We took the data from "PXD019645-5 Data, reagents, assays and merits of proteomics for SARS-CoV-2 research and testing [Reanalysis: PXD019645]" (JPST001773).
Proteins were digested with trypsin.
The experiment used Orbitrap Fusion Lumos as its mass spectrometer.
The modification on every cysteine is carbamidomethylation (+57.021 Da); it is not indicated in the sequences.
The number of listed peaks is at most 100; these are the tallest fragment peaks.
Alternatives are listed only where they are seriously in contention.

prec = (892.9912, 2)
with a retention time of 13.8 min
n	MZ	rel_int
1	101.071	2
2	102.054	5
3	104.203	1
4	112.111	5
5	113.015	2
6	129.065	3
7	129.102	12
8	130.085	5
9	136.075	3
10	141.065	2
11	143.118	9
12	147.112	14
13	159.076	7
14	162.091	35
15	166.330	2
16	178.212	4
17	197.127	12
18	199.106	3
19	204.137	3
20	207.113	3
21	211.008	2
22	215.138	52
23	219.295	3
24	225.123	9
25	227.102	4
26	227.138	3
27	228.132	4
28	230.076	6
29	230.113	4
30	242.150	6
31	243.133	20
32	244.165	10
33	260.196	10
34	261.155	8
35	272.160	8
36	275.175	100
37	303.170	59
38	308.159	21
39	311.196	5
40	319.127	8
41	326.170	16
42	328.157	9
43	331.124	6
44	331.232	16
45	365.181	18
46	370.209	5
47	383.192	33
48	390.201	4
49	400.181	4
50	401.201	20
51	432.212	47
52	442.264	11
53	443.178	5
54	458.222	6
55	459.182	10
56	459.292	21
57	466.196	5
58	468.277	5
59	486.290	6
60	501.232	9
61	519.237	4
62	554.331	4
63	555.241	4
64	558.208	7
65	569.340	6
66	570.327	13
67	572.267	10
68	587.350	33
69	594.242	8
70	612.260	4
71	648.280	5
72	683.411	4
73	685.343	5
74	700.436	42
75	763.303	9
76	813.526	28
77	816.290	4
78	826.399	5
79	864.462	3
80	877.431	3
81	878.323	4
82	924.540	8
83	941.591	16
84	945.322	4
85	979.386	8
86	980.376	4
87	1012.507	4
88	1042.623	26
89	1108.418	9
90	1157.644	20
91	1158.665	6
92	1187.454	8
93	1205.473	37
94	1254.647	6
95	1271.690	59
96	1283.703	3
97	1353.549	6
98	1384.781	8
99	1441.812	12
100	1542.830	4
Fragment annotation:
| m/z | ion |
|---|---|
| 147.112 | y1 +K |
| 260.196 | y2 +L |
| 331.232 | y3 +A |
| 459.292 | y4 +Q |
| 587.350 | y5 +Q |
| 700.436 | y6 +L |
| 813.526 | y7 +I |
| 1042.623 | y9 +TQ |
| 1157.644 | y10 +D |
| 1271.690 | y11 +N |
| 1384.781 | y12 +I |
| 1441.812 | y13 +G |
| 1542.830 | y14 +T |
| 243.133 | b2 +EI |
| 401.201 | b4 +TG |
| 129.102 | y1-H2O |
| 130.085 | y1-NH3 |
| 442.264 | y4-NH3 |
| 570.327 | y5-NH3 |
| 683.411 | y6-NH3 |
| 924.540 | y8-NH3 |
| 1254.647 | y11-NH3 |
| 225.123 | b2-H2O |
| 326.170 | b3-H2O |
| 383.192 | b4-H2O |
| 826.399 | b8-H2O |
| 102.054 | a1 |
| 215.138 | a2 |
| 141.065 | int. TG-H2O |
| 159.076 | int. TG |
| 228.132 | int. IN |
| 230.076 | int. ND |
| 230.113 | int. TQ |
| 242.150 | int. QI |
| 272.160 | int. ITG |
| 331.124 | int. NDT |
| 370.209 | int. LQQ |
| 400.181 | int. GIND |
| 458.222 | int. DTQI |
| 459.182 | int. NDTQ |
| 101.071 | imm(Q) |
Top hit: EITGINDTQILQQALK [0.99]
Modified residues: none
Explained intensity: 49%
Backbone bonds with an ion: 13 of 15
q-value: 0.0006
Observed mass: 1783.968 Da
Residues whose order the peaks leave open: E1-I2, T8-Q9